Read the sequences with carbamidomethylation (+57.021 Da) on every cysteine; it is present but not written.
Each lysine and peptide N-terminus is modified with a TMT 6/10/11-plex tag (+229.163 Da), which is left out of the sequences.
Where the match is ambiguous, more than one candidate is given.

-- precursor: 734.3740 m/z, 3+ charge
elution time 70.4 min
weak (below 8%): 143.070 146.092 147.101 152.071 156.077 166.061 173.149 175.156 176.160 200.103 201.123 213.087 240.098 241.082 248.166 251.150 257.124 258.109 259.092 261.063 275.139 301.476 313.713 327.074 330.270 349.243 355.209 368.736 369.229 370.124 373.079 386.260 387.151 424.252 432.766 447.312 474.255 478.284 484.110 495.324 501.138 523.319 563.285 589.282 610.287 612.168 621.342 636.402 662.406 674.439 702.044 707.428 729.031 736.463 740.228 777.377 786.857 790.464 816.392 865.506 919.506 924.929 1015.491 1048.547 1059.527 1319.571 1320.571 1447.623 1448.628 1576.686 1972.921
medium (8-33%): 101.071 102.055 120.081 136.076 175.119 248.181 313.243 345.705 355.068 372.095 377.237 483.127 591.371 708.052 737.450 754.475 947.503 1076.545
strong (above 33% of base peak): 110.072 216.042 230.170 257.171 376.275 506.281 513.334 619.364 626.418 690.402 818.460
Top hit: FELAQEEY[Phospho]QQLHK
Assignment confidence: 0.99
Other candidates: nothing close
Calculated mass: 2200.0971 Da
Precursor mass error: +1.4 ppm
From protein: Protein WWC3 (WWC3, Q9ULE0)
Protein positions: 174-186
Species: Homo sapiens
Measured neutral mass: 2200.100 Da
Order not shown by the fragments: none
Annotated peaks: 101.071 imm. Q; 102.055 imm. E; 110.072 imm. H; 120.081 imm. F; 136.076 imm. Y; 200.103 int AQ; 216.042 imm. Y(ph); 230.170 whole tag; 240.098 int QE-H2O; 241.082 int EE-H2O; 251.150 int LH; 257.124 int QQ; 257.171 y2 2+; 258.109 int QE; 259.092 int EE; 313.713 y3 2+; 349.243 a1; 355.068 int EY[Phospho]-H2O; 369.229 y4-NH3 2+; 372.095 int Y[Phospho]Q; 373.079 int EY[Phospho]; 376.275 y1; 377.237 b1; 387.151 int QEE; 478.284 a2; 483.127 int EY[Phospho]Q-H2O; 495.324 y2-H2O; 501.138 int EY[Phospho]Q; 506.281 b2; 513.334 y2; 563.285 y6 2+; 591.371 a3; 619.364 b3; 626.418 y3; 662.406 a4; 690.402 b4; 736.463 y4-H2O; 737.450 y4-NH3; 754.475 y4; 790.464 a5; 818.460 b5; 865.506 y5-NH3; 919.506 a6; 947.503 b6; 1048.547 a7; 1059.527 b7-NH3; 1076.545 b7; 1319.571 b8; 1320.571 b8 isotope; 1447.623 b9; 1448.628 b9 isotope

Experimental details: The biological material was derived from Homo sapiens. The sample: strain: patient-derived xenograft line GBM84; material: glioblastoma xenograft tumour tissue; health: glioblastoma; method: TMT10plex labelling. Proteolytic enzyme: trypsin. Fragmentation method: HCD.